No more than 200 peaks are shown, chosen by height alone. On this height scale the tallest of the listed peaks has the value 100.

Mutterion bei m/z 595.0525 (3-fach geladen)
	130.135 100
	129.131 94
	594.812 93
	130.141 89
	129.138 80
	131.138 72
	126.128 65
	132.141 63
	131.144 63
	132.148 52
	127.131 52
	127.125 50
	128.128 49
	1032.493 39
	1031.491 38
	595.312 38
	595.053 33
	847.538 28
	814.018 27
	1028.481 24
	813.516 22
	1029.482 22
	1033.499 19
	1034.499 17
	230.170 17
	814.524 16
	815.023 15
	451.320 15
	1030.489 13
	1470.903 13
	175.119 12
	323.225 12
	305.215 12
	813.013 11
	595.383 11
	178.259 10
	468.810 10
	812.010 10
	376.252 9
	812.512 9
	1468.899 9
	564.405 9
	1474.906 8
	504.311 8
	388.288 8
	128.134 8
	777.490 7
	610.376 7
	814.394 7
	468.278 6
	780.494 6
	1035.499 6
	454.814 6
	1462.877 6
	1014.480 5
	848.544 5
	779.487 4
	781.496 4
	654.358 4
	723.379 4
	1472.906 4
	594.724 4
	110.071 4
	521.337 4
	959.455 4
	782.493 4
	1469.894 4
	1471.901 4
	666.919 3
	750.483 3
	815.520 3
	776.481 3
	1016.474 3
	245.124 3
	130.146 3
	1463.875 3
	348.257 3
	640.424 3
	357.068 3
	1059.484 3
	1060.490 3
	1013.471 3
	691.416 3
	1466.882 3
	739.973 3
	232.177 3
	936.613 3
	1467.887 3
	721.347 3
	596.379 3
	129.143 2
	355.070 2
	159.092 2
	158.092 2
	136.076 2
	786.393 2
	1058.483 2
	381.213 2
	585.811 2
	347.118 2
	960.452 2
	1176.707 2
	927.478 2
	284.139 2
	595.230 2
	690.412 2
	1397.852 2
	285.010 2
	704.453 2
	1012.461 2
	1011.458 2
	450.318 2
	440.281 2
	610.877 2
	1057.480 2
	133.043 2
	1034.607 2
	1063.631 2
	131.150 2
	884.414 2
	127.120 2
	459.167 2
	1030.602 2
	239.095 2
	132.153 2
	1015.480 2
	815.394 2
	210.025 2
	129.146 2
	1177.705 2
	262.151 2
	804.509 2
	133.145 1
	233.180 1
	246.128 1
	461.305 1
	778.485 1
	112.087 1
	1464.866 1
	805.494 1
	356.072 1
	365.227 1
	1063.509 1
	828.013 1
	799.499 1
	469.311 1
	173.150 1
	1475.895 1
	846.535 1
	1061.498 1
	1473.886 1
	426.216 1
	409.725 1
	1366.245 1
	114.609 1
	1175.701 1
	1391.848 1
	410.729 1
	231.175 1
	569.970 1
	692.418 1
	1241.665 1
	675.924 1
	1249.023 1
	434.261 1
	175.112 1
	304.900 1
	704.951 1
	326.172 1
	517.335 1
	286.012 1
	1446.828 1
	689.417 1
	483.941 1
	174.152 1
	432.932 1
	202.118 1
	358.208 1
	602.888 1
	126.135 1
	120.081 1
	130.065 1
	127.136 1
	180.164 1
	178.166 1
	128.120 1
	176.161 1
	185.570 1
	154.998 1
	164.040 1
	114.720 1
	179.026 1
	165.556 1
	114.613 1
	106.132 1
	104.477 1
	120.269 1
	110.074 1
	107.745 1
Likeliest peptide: (tmtpro)-AQK(tmtpro)PWLK(tmtpro)
Confidence: confident
Other candidates: nothing close
Intensity explained: 57%
Bonds covered: 6 of 6
From protein: Protein kinase C and casein kinase II substrate protein 3 (Pacsin3, Q99JB8)
Residues: 139-145
Taxon: Mus musculus
Neutral mass: 1782.136 Da
Labelled peaks:
451.320 → y(1)
564.405 → y(2)
750.483 → y(3)
847.538 → y(4)
640.424 → y(5)^2
704.453 → y(6)^2
376.252 → b(1)
504.311 → b(2)
936.613 → b(3)
468.810 → b(3)^2
517.335 → b(4)^2
610.376 → b(5)^2
666.919 → b(6)^2
348.257 → a(1)
595.053 → prec^3
159.092 → imm. W
305.215 → cleaved tag
126.128 → reporter ion
126.135 → reporter ion
127.120 → reporter ion
127.125 → reporter ion
127.131 → reporter ion
127.136 → reporter ion
128.128 → reporter ion
128.134 → reporter ion
129.131 → reporter ion
129.138 → reporter ion
129.143 → reporter ion
129.146 → reporter ion
130.135 → reporter ion
130.141 → reporter ion
130.146 → reporter ion
131.138 → reporter ion
131.144 → reporter ion
131.150 → reporter ion
132.141 → reporter ion
132.148 → reporter ion
132.153 → reporter ion
133.145 → reporter ion
469.311 → b(3)^2 isotope
595.383 → prec^3 isotope
610.877 → b(5)^2 isotope
704.951 → y(6)^2 isotope
848.544 → y(4) isotope

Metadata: The analysed material came from Mus musculus. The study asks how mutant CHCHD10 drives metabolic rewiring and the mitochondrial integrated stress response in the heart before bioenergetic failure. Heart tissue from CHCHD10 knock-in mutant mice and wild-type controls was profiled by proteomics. The sample: material: heart. Proteins were digested with trypsin. Acquired on Orbitrap Fusion Lumos with HCD.